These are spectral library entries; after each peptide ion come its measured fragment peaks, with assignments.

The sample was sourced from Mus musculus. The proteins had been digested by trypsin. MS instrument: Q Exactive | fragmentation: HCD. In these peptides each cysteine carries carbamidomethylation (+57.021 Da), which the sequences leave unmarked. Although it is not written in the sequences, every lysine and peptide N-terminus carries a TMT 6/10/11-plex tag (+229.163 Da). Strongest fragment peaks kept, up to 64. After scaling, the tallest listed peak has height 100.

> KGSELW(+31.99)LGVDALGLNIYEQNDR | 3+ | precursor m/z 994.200
110.072	7	?
136.076	12	imm Y
146.060	6	?
174.055	9	?
175.119	40	y1
215.115	6	?
216.119	7	?
226.104	9	?
227.113	7	?
229.113	8	?
230.171	37	intact tag
288.203	6	?
300.151	21	?
352.248	6	?
359.188	6	?
363.745	8	?
366.245	8	b3 2+
369.172	44	?
376.276	23	?
387.183	13	?
416.769	22	?
430.766	42	b4 2+
473.311	9	?
486.817	6	?
487.309	14	b5 2+
495.822	28	?
504.241	10	?
523.346	22	?
532.238	34	?
533.251	5	?
582.346	33	?
587.428	8	b1
596.343	100	b6 2+
638.887	12	?
639.389	15	?
652.388	14	?
652.885	28	b7 2+
661.291	8	y5
681.396	62	b8 2+
716.933	9	?
723.425	19	?
726.484	6	?
730.930	9	b9 2+
731.430	10	b9 2+ 13C
788.444	72	b10 2+
788.945	77	b10 2+ 13C
823.962	17	b11 2+
824.354	20	y6
824.464	23	b11 2+ 13C
836.511	8	?
860.525	10	b4
909.517	9	?
919.545	7	?
937.435	8	y7
954.995	6	?
973.612	6	b5
990.635	10	?
1048.589	7	?
1051.482	11	y8
1191.681	6	b6
1221.589	20	y10
1264.664	12	?
1405.716	5	y12
1406.705	6	?
Confidence: highly likely, 90%